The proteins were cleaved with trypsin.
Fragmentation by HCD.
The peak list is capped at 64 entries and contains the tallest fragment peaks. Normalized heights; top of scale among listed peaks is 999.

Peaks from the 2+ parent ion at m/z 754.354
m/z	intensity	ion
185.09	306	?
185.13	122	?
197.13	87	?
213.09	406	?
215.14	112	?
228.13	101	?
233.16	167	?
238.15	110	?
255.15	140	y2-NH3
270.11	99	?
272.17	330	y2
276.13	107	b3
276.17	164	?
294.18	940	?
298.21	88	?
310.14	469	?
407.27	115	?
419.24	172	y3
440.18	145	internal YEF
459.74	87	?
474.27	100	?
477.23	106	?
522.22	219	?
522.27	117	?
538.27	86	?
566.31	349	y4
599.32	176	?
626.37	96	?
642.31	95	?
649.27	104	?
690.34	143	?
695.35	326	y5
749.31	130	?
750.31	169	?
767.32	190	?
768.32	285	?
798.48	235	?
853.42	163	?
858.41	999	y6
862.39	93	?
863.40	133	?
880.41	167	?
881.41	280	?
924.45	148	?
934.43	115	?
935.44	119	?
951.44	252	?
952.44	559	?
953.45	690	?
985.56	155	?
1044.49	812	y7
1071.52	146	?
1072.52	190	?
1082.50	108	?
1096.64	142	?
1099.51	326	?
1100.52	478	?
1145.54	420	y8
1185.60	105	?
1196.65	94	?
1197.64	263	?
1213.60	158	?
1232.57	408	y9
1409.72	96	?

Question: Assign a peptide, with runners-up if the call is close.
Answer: AGFSTWYEFFPR [very strong]